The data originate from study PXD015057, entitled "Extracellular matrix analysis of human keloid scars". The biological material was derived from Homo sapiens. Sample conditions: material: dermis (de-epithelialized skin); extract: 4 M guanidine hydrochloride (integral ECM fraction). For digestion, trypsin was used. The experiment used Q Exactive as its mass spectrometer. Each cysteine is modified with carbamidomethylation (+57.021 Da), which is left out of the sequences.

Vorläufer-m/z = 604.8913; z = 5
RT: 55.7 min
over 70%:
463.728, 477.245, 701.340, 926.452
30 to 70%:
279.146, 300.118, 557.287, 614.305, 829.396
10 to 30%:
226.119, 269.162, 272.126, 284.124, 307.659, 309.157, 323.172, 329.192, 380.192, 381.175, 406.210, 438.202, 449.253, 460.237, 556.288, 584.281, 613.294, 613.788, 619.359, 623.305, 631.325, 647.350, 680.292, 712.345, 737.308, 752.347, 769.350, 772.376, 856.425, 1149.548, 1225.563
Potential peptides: {"GLPGPPGAPGPQGFQGPPGEP[Oxidation]GEPGASGPMGPR": 0.35}
Precursor neutral mass: 3019.420 Da
Ion assignments:
PQ internal: 226.12
y5++: 279.15
PGE internal: 284.12
GEP[Oxidation] internal: 300.12
y6++: 307.66
GPPG internal: 309.16
PPGA internal: 323.17
y3: 329.19
PGPQ internal: 380.19
PPGE internal: 381.18
PGPPG internal: 406.21
y4: 460.24
y10++: 463.73
PGPPGA internal: 477.25
y5: 557.29
PGPQGF internal: 584.28
y6: 614.31
a8: 619.36
b8: 647.35
y7: 701.34
y8: 772.38
y9: 829.40
y10: 926.45
y13: 1225.56